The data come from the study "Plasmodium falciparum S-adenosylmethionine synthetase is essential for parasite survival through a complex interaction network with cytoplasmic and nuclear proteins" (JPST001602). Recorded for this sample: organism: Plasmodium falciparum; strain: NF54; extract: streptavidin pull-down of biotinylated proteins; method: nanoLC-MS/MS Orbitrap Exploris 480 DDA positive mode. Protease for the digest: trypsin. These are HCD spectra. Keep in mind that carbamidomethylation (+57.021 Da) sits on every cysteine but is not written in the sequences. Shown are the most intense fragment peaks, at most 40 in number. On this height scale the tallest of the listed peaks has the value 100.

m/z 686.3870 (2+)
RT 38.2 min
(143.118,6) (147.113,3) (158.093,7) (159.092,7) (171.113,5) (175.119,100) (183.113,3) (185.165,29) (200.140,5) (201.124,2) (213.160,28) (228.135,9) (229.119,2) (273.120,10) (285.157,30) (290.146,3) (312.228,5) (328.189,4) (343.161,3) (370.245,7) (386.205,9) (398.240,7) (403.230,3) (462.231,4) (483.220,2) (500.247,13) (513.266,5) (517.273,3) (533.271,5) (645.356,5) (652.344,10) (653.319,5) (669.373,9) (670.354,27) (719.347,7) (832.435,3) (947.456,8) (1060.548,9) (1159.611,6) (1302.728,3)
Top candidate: VLVLDIWANSNK, probability 0.99
Precursor mass error: +2.7 ppm
Share of listed intensity explained: 31%
Backbone bonds with an ion: 8 of 11
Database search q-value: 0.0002
Neutral mass: 1370.759 Da
Residues whose order the peaks leave open: V1-L2, N9-N11
Annotated peaks: 147.113 -> y1; 462.231 -> y4; 533.271 -> y5; 719.347 -> y6; 832.435 -> y7; 947.456 -> y8; 1060.548 -> y9; 1159.611 -> y10; 213.160 -> b2; 312.228 -> b3; 185.165 -> a2; 273.120 -> internal ANS; 328.189 -> internal VLD; 159.092 -> imm. W